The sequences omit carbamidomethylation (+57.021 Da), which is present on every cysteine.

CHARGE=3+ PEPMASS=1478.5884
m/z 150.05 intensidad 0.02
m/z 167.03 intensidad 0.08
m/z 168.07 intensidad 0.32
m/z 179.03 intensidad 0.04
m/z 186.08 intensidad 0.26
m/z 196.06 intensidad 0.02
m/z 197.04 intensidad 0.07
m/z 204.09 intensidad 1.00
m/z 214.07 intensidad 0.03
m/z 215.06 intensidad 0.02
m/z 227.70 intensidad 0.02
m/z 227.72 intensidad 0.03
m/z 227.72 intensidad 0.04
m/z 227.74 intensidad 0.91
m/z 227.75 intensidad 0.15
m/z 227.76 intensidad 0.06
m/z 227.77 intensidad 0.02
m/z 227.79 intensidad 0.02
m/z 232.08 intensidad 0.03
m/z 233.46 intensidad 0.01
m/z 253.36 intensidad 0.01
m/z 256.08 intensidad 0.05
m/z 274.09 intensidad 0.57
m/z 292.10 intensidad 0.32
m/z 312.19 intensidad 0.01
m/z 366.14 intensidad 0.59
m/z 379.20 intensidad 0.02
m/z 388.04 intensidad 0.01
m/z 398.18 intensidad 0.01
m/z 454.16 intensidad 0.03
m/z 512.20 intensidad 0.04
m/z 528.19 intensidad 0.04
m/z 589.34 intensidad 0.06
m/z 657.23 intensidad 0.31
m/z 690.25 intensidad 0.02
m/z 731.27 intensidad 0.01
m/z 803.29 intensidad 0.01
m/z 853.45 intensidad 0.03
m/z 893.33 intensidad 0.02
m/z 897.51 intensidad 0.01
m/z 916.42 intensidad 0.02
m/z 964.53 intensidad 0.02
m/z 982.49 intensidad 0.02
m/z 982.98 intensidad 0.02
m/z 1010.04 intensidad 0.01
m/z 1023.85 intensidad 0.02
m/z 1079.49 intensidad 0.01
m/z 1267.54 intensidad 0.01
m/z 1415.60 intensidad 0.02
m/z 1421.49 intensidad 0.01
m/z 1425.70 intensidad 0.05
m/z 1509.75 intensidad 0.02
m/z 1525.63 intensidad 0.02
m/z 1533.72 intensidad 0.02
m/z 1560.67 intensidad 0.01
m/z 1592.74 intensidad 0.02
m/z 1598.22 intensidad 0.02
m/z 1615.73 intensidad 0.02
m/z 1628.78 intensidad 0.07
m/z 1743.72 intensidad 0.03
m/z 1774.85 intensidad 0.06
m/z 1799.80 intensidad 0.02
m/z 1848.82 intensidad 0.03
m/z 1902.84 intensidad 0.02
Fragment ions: [(379.20, "y3 +TMK"), (589.34, "y5 +PL"), (853.45, "y7 +TY"), (982.49, "y8 +E"), (916.42, "b8-H2O"), (168.07, "ox HexNAc-2H2O"), (186.08, "ox HexNAc-H2O"), (204.09, "ox HexNAc"), (274.09, "ox NeuAc-H2O"), (292.10, "ox NeuAc"), (366.14, "ox HexHexNAc"), (512.20, "ox HexHexNAcFuc"), (528.19, "ox Hex2HexNAc"), (657.23, "ox HexHexNAcNeuAc"), (1425.70, "Y0"), (1628.78, "Y1"), (1774.85, "Y1+Fuc"), (312.19, "PLT internal")]
Possible sequences:
  N[+3007.0580]ESLETYPLTMK as its M+1 isotope (90%)
PTMs: an N-glycan of composition HexNAc5Hex6Fuc1NeuAc3 on N1 | Elemental formula: C177H286N22O105S | Calculated monoisotopic mass: 4431.7437 Da | Matched intensity: 64% | Cleavages seen: 4 of 11 | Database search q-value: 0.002 | Neutral mass: 4432.743 Da (M+1 peak)

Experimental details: The sample was digested using trypsin. Peptides were fragmented with HCD.